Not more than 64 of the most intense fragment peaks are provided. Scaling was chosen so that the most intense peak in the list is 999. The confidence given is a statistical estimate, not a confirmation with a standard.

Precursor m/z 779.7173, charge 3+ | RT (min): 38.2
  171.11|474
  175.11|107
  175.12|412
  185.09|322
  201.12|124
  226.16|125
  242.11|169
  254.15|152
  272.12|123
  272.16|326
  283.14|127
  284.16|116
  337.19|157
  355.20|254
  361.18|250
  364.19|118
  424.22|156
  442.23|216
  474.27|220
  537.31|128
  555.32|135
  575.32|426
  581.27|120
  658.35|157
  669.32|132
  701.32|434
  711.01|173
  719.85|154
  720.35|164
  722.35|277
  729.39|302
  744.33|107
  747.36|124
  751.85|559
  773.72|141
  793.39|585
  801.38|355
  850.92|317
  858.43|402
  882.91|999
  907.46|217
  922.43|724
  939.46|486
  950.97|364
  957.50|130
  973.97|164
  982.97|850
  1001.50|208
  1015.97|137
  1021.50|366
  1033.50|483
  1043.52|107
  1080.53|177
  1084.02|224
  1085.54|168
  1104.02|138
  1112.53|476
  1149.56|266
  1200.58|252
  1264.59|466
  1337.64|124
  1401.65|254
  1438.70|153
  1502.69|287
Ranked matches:
1. LGTTSLYVTHDQVEAM(+15.99)TLADR (confidence 99%)
Theoretical neutral mass: 2336.1318 Da
Cleavages seen: 19 of 20
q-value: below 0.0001
Taxon: Cupriavidus necator
Observed mass: 2336.130 Da
Order not fixed by the main ion series: A19-D20
Annotated peaks:
ion	m/z
y_1	175.12
y_3	361.18
y_4	474.27
y_5	575.32
y_6	722.35
y_7	793.39
y_8	922.43
y_9	1021.50
y_10	1149.56
y_11	1264.59
y_12	1401.65
y_12²⁺	701.32
y_13	1502.69
y_13²⁺	751.85
y_14²⁺	801.38
y_15²⁺	882.91
y_16²⁺	939.46
y_17²⁺	982.97
y_18²⁺	1033.50
y_19²⁺	1084.02
y_20²⁺	1112.53
b_2	171.11
b_3	272.16
y_6-CH4SO	658.35
y_7-CH4SO	729.39
y_8-CH4SO	858.43
y_9-CH4SO	957.50
y_11-CH4SO	1200.58
y_12-CH4SO	1337.64
y_12-CH4SO²⁺	669.32
y_13-CH4SO	1438.70
y_13-CH4SO²⁺	719.85
y_15-CH4SO²⁺	850.92
y_16-CH4SO²⁺	907.46
y_17-CH4SO²⁺	950.97
y_17-H2O²⁺	973.97
y_18-CH4SO²⁺	1001.50
y_20-CH4SO²⁺	1080.53
y_20-NH3²⁺	1104.02
b_3-H2O	254.15
b_4-H2O	355.20
b_5-H2O	442.23
b_6-H2O	555.32
prec-H2O³⁺	773.72
SL internal	201.12
SLY internal	364.19
y_13-CH4SO²⁺ isotope	720.35

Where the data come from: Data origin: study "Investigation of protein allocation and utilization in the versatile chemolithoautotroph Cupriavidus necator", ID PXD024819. Derived from Cupriavidus necator H16. For digestion, trypsin was used. How were the spectra acquired? On Q Exactive HF, using HCD.